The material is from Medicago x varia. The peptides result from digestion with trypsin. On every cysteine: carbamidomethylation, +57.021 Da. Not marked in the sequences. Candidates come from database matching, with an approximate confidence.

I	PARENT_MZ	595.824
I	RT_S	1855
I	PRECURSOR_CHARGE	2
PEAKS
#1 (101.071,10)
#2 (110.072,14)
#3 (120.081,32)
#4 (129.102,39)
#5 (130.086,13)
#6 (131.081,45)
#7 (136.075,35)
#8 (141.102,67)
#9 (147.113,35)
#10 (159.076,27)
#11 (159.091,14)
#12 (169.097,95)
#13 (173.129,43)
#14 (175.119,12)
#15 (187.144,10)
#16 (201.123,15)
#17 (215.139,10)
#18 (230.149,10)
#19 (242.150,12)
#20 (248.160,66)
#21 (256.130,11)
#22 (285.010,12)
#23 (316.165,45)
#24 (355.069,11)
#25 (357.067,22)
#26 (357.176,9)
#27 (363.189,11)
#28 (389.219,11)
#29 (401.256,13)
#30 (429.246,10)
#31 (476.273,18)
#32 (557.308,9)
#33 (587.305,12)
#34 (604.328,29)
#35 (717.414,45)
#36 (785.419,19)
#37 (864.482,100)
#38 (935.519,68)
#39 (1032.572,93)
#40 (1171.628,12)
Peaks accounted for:
147.113: y1+ +K
248.160: y2+ +T
363.189: y3+ +D
476.273: y4+ +L
604.328: y5+ +Q
717.414: y6+ +I
864.482: y7+ +F
935.519: y8+ +A
1032.572: y9+ +P
159.076: b2+ +SA
256.130: b3+ +P
129.102: y1-H2O+
130.086: y1-NH3+
230.149: y2-H2O+
131.081: a2+
587.305: precursor-NH3++
141.102: int. AP-CO
169.097: int. AP
242.150: int. IQ
316.165: int. PAF
357.176: int. QLD
389.219: int. FIQ
429.246: int. PAFI
557.308: int. PAFIQ
101.071: imm Q
120.081: imm F
What it could be: {"SAPAFIQLDTK": 0.99}
Modified residues: none; Cleavages seen: 9 of 10; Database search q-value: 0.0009; Measured neutral mass: 1189.633 Da; Order not fixed by the main ion series: S1-A2